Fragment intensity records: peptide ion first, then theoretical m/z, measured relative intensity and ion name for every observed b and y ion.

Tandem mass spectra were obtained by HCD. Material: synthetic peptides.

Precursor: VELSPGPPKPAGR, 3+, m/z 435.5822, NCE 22
229.118|0.360 "b2"
342.202|0.020 "b3"
361.719|0.040 "y7²⁺"
390.230|0.030 "y8²⁺"
400.230|0.020 "y4"
429.234|0.010 "b4"
438.756|0.500 "y9²⁺"
482.272|0.290 "y10²⁺"
538.814|1.000 "y11²⁺"
603.336|0.320 "y12²⁺"

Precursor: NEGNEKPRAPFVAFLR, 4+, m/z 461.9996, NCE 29
175.119|0.120 "y1"
218.139|0.030 "y3²⁺"
244.093|0.080 "b2"
253.658|0.070 "y4²⁺"
288.203|0.240 "y2"
301.114|0.030 "b3"
303.192|0.020 "y5²⁺"
425.253|0.020 "y7²⁺"
435.271|0.650 "y3"
498.746|0.010 "b9²⁺"
506.309|1.000 "y4"
515.628|0.010 "y13³⁺"
534.635|0.320 "y14³⁺"
544.200|0.020 "b5"
547.273|0.010 "b10²⁺"
577.649|0.150 "y15³⁺"
587.348|0.330 "y10²⁺"
605.377|0.120 "y5"
620.807|0.370 "b11²⁺"
651.396|0.040 "y11²⁺"
670.341|0.090 "b12²⁺"
705.860|0.010 "b13²⁺"
715.917|0.030 "y12²⁺"
752.445|0.010 "y6"
849.498|0.010 "y7"

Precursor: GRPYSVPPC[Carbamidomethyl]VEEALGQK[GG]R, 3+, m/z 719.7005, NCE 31
175.119|0.120 "y1"
358.214|0.050 "y5²⁺"
379.203|0.140 "b7²⁺"
393.733|0.030 "y6²⁺"
417.257|0.050 "y2"
427.730|0.110 "b8²⁺"
507.745|0.150 "b9²⁺"
545.315|0.090 "y3"
557.279|0.140 "b10²⁺"
561.278|0.090 "b5"
572.309|0.020 "y9²⁺"
602.337|0.830 "y4"
621.800|0.150 "b11²⁺"
660.346|1.000 "b6"
686.322|0.190 "b12²⁺"
700.851|0.060 "y11²⁺"
715.421|0.440 "y5"
721.840|0.190 "b13²⁺"
749.378|0.620 "y12²⁺"
757.399|0.060 "b7"
778.382|0.060 "b14²⁺"
786.458|0.370 "y6"
842.428|0.160 "y14²⁺"
972.486|0.130 "y16²⁺"
1014.483|0.190 "b9"
1044.543|0.350 "y8"
1113.551|0.080 "b10"
1143.612|0.110 "y9"
1242.594|0.050 "b11"
1303.642|0.040 "y10"
1400.695|0.070 "y11"
1442.673|0.050 "b13"

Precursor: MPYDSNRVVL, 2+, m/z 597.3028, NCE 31
132.102|0.030 "y1"
229.101|0.070 "b2"
231.170|0.060 "y2"
392.164|0.090 "b3"
432.687|0.080 "b7²⁺"
482.221|0.080 "b8²⁺"
486.340|0.020 "y4"
507.191|0.030 "b4"
531.783|0.510 "y9²⁺"
600.383|0.070 "y5"
687.415|0.410 "y6"
802.442|0.690 "y7"
864.367|0.030 "b7"
963.435|0.070 "b8"
965.505|1.000 "y8"
1062.558|0.620 "y9"